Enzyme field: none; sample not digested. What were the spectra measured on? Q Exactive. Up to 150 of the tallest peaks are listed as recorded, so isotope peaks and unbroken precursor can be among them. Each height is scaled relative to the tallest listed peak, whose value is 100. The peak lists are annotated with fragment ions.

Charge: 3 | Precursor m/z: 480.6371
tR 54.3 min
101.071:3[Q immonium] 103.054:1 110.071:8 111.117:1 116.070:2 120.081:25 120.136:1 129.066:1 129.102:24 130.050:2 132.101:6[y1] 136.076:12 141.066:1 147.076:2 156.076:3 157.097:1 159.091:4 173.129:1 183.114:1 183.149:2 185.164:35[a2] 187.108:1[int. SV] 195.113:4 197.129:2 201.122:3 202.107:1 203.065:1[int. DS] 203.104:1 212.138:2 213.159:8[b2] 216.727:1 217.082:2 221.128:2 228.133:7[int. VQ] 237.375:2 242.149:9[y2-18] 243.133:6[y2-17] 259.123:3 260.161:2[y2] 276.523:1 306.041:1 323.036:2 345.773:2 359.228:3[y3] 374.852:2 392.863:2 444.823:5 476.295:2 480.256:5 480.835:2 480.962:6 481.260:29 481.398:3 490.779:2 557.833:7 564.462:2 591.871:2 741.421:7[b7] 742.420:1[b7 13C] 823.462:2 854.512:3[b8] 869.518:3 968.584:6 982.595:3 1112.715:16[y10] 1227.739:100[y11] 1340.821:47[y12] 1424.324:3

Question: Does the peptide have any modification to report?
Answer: Modifications to report: none.

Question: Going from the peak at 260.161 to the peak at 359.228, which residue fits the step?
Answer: Between the peaks lies a gap of 99.067, matching valine (V), for which the residue mass is 99.068.

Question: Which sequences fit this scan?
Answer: VLDSVARIVKVQL
Conf.: confident